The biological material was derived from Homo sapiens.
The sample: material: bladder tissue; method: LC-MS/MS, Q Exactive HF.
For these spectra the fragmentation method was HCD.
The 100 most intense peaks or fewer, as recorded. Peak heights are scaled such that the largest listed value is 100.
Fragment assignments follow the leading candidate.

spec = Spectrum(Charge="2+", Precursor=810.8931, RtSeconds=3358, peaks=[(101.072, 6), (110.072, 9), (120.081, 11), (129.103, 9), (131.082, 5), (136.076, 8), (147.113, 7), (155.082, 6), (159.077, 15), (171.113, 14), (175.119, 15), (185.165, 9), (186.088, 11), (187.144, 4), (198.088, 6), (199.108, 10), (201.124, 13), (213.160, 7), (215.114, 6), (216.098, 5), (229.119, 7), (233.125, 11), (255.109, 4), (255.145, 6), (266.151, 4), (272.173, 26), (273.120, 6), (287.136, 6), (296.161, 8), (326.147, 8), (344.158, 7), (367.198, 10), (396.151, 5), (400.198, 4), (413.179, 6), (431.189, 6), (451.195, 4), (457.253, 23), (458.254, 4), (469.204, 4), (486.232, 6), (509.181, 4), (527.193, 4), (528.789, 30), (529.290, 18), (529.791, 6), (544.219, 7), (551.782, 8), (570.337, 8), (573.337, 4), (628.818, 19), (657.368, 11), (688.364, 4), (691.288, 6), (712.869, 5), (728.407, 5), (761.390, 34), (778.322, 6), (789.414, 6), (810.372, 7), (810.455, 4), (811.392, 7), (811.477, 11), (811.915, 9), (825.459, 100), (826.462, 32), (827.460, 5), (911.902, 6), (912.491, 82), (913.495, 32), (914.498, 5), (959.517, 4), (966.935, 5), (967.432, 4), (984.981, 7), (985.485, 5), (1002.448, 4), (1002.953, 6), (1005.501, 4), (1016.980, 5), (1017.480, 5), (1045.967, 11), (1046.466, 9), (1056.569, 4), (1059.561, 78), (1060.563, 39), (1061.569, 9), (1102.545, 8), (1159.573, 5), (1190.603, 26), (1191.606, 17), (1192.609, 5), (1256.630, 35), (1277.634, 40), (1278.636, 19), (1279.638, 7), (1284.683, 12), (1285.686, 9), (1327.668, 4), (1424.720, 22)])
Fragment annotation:
y1 +R: 175.119
y2 +P: 272.173
y4 +GQ: 457.253
y5 +I: 570.337
y6 +S: 657.368
y7 +A: 728.407
y8 +P: 825.459
y9 +S: 912.491
y10 +F: 1059.561
y11 +M: 1190.603
y12 +S: 1277.634
b2 +GT: 159.077
b3 +G: 216.098
b4 +Q: 344.158
b5 +S: 431.189
y2-NH3: 255.145
b3-H2O: 198.088
b4-H2O: 326.147
b5-H2O: 413.179
b6-H2O: 544.219
b7-H2O: 691.288
b8-H2O: 778.322
a2: 131.082
internal-IG: 171.113
internal-GQ: 186.088
internal-SI: 201.124
internal-GQS-H2O: 255.109
internal-GQS: 273.120
internal-TGQ: 287.136
imm Q: 101.072
imm F: 120.081
y4 M+1: 458.254
y8 M+1: 826.462
y8 M+2: 827.460
y9 M+1: 913.495
y9 M+2: 914.498
y10 M+1: 1060.563
y10 M+2: 1061.569
y11 M+1: 1191.606
y11 M+2: 1192.609
y12 M+1: 1278.636
y12 M+2: 1279.638
Assignment: GTGQSMFSPASIGQPR
Conf.: high, 99%
Other possibilities: none
Elemental formula: C68H109N21O23S | Mass error: -0.6 ppm | Explained intensity: 60% | Bonds covered: 13 of 15 | Organism: Homo sapiens | Measured neutral mass: 1619.772 Da | Order not fixed by the main ion series: G1-T2, G13-Q14